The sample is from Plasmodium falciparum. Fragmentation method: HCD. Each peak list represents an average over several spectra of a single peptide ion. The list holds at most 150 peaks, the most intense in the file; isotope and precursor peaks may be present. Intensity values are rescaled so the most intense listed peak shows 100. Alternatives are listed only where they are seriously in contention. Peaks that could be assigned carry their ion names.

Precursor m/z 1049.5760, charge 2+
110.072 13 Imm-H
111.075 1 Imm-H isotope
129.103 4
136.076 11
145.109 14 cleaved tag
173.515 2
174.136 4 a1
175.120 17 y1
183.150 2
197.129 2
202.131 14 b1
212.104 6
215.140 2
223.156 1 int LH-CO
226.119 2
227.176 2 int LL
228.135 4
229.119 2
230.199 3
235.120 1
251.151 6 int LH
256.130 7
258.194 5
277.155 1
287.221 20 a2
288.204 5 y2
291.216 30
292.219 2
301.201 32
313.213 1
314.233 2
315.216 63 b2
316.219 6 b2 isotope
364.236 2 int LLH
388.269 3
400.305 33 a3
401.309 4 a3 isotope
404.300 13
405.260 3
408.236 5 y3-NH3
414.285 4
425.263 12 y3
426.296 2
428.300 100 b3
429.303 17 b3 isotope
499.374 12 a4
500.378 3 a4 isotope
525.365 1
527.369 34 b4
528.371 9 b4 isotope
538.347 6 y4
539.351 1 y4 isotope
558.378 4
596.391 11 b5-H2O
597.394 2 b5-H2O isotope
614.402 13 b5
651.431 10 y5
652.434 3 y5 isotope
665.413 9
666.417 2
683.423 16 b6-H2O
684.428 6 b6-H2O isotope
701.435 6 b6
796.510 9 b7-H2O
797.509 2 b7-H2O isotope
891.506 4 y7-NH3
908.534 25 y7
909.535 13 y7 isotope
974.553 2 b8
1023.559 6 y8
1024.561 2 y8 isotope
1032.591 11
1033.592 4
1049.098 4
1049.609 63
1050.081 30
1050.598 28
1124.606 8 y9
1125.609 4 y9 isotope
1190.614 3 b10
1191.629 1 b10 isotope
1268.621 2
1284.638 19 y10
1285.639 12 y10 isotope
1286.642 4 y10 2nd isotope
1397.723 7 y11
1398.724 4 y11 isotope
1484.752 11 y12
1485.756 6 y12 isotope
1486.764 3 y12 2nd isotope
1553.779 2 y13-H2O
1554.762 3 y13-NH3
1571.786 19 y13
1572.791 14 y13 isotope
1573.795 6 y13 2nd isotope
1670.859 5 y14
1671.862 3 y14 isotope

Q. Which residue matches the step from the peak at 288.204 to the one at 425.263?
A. Between the peaks lies a gap of 137.059, matching histidine (H), for which the residue mass is 137.059.

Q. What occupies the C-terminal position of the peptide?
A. Arginine [R].

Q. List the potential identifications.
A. (itraq4)-GLLVSSIC(cam)TDQELLHLR
Certainty: 99%